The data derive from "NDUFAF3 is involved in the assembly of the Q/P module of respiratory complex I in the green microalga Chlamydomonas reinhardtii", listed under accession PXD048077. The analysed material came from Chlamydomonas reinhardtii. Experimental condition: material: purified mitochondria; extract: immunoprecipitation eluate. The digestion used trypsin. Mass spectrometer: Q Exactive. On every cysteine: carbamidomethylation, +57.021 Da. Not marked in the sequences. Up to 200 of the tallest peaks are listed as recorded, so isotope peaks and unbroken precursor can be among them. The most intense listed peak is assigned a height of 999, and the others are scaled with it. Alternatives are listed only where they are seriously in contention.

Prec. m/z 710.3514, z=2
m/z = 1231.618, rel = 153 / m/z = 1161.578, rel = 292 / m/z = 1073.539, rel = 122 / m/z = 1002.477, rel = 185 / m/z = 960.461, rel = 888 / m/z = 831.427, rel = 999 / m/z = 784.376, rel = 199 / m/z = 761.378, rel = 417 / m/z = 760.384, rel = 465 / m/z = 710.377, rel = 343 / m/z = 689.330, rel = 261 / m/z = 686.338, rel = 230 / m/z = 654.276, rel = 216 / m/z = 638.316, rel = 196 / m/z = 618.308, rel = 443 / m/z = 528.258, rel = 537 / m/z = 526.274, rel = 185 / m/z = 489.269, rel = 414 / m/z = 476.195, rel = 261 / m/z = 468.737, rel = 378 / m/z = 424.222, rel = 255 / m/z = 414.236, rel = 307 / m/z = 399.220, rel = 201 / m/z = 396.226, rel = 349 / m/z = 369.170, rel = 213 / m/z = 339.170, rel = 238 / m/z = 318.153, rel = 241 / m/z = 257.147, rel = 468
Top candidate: TSASLEAAAEAEAAK (high, 99%)
Mods: none
Calculated monoisotopic mass: 1418.6889 Da
Share of listed intensity explained: 41%
Backbone bonds with an ion: 8 of 14
Source protein: Uncharacterized protein (CHLRE_06g278098v5, A0A2K3DNT9)
Residues: 561-575
Organism: Chlamydomonas reinhardtii
Measured neutral mass: 1418.688 Da
Residues the ladder does not order: T1-S2, A3-S4, E12-K15
Peak assignments: 489.269 y5, 618.308 y6, 760.384 y8, 831.427 y9, 960.461 y10, 1073.539 y11, 1231.618 y13, 1002.477 b11, 784.376 b9-H2O